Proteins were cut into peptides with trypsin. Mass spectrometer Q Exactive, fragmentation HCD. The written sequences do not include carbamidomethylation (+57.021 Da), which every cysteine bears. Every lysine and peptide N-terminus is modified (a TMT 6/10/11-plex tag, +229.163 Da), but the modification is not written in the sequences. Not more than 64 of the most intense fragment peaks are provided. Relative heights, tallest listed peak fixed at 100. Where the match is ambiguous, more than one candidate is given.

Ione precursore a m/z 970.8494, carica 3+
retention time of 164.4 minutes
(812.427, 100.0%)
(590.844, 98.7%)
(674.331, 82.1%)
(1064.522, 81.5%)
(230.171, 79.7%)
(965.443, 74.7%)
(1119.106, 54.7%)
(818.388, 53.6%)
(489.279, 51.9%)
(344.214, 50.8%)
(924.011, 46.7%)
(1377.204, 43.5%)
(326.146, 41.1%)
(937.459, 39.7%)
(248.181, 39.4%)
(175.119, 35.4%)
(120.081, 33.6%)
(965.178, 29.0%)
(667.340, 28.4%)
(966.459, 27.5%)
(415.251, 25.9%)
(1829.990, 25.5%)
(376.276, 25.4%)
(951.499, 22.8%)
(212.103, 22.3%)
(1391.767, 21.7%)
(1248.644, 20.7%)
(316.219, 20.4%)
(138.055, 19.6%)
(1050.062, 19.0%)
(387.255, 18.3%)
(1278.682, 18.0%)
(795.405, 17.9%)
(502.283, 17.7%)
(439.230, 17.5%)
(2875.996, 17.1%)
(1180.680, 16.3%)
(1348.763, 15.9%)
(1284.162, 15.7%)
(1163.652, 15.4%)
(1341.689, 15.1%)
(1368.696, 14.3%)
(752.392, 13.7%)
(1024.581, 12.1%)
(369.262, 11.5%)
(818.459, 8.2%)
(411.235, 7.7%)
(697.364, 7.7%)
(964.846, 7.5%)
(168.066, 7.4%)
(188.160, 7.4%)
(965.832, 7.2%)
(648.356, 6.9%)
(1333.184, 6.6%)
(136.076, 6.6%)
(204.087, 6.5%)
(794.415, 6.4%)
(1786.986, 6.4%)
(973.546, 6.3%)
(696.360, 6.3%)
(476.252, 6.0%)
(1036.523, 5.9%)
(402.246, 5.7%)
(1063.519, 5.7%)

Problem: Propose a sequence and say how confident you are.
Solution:
1. NASGDSGFVPNNILDIVRPPESGLGR - almost certain

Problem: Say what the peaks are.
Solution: {"120.081": "imm. F", "175.119": "y1", "212.103": "int. PN", "230.171": "whole tag", "316.219": "a1", "326.146": "int. PNN", "344.214": "b1", "369.262": "int. IVR", "387.255": "a2", "402.246": "y4", "415.251": "b2", "439.230": "int. PNNI", "476.252": "y9-17^2+", "489.279": "y5", "502.283": "b3", "590.844": "y11^2+", "648.356": "y12^2+", "667.340": "int. PNNILD", "674.331": "b5", "697.364": "y7-18", "794.415": "y8-18", "795.405": "y8-17", "812.427": "y8", "818.388": "b7", "818.459": "y15^2+", "924.011": "y17^2+", "951.499": "y9-17", "964.846": "precursor-18^3+", "965.178": "precursor-17^3+", "973.546": "y18^2+", "1036.523": "a9", "1050.062": "b18^2+", "1064.522": "b9", "1119.106": "y21^2+", "1163.652": "y11-17", "1180.680": "y11", "1248.644": "y24^2+", "1278.682": "y12-17", "1284.162": "y25^2+", "1391.767": "y13-17", "1829.990": "y17-17"}

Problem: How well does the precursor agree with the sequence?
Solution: Expected m/z 970.8472; deviation +2.2 ppm.